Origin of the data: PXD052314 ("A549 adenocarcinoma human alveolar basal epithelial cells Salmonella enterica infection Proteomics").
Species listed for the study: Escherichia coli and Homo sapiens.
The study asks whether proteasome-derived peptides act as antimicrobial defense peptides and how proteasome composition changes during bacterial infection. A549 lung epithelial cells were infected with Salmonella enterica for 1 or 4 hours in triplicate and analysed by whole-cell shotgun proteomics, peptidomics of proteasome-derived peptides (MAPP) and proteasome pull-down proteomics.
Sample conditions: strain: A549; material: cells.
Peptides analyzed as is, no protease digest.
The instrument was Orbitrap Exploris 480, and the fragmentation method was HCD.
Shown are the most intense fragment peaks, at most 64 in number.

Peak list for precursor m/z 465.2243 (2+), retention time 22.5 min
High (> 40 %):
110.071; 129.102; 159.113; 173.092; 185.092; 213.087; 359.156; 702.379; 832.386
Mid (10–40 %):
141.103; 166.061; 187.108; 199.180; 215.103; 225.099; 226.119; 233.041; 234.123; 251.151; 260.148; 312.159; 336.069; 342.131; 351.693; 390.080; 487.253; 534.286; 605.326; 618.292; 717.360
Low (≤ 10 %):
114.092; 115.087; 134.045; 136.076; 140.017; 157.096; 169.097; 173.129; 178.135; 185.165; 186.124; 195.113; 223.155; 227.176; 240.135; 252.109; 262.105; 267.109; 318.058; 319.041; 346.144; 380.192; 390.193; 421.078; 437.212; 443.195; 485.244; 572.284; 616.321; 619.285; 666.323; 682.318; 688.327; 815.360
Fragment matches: 134.045 = y1 +D | 262.105 = y2 +Q | 359.156 = y3 +P | 487.253 = y4 +K | 618.292 = y5 +M | 717.360 = y6 +V | 832.386 = y7 +D | 213.087 = b2 +PD | 312.159 = b3 +V | 443.195 = b4 +M | 342.131 = y3-NH3 | 815.360 = y7-NH3 | 390.193 = b7-NH3++ | 185.092 = a2 | 346.144 = int. DVM
Suggested sequence: PDVMKPQD (99%)
Elemental formula: C39H64N10O14S; Calculated mass: 928.4324 Da; Share of listed intensity explained: 33%; Bond coverage: 7 of 7; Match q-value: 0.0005; Neutral mass: 928.434 Da; Order not fixed by the main ion series: none